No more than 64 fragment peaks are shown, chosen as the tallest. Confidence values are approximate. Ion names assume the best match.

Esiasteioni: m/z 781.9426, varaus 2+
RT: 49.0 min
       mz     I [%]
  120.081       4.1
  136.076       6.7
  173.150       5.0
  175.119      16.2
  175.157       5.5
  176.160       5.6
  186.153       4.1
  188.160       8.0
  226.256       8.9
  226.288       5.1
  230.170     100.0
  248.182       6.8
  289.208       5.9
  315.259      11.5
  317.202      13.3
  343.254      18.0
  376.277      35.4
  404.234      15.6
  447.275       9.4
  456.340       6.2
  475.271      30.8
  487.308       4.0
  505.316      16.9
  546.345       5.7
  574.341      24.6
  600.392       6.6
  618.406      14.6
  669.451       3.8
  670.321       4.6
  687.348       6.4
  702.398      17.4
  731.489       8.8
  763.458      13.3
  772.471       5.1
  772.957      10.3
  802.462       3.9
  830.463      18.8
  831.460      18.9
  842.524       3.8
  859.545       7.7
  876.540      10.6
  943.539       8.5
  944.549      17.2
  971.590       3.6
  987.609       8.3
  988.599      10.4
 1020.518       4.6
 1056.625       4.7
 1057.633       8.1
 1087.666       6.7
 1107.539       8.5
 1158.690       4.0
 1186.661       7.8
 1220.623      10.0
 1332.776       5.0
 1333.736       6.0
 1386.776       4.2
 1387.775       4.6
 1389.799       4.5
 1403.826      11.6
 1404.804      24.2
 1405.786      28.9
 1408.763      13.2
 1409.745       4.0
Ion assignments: 136.076 Y immonium, 175.119 y1, 230.170 cleaved tag, 315.259 a1, 343.254 b1, 456.340 b2, 600.392 b4, 670.321 y6-NH3, 687.348 y6, 763.458 b5, 876.540 b6, 1020.518 y9, 1107.539 y10, 1158.690 b9, 1220.623 y11
Proposed peptides:
1. [TMT6plex]-LLSGYLPANTER [0.99]
PTMs: a TMT 6/10/11-plex tag on the N-terminus; Molecular formula: C67[13C]4H116N17[15N]O21; Calculated mass: 1561.8667 Da; Mass error: +2.5 ppm; Bonds covered: 8 of 11; Source protein: TBC1 domain family member 22B (TBC1D22B, Q9NU19); Measured neutral mass: 1561.871 Da; Order not shown by the fragments: P7-N9, T10-E11

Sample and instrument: Sample from Homo sapiens. The sample: strain: SaOS-2; material: osteosarcoma cells; tmt mix: MST4 overexpression and empty vector control, three replicates each. Proteins were cut into peptides with trypsin. Acquired on Orbitrap Fusion with HCD.